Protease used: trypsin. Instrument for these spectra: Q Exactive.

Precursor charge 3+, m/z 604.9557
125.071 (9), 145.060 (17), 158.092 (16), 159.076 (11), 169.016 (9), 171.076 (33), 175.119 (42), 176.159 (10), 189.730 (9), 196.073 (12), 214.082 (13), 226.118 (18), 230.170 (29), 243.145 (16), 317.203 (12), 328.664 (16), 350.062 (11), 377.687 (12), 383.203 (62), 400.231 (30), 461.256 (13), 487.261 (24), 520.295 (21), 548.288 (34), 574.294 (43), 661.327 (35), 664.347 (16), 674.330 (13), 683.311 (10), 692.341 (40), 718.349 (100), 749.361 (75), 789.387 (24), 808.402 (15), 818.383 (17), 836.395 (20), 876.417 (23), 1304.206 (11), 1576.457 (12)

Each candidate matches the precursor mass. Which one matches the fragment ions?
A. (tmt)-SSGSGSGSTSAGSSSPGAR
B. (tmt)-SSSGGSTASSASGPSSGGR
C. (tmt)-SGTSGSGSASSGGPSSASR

Option A, (tmt)-SSGSGSGSTSAGSSSPGAR. A count of matched b and y ions gives 14 for A, 4 for B and 4 for C.

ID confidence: very high, 99%
Assignments: int SG at 145.060, y1-NH3 at 158.092, int SA at 159.076, y1 at 175.119, int PGA at 226.118, whole tag at 230.170, b1 at 317.203, y4-NH3 at 383.203, y4 at 400.231, b3 at 461.256, y5 at 487.261, a4 at 520.295, b4 at 548.288, y6 at 574.294, y7 at 661.327, a6 at 664.347, b6-H2O at 674.330, b6 at 692.341, y8 at 718.349, b7 at 749.361, y9 at 789.387, a8 at 808.402, b8-H2O at 818.383, b8 at 836.395, y10 at 876.417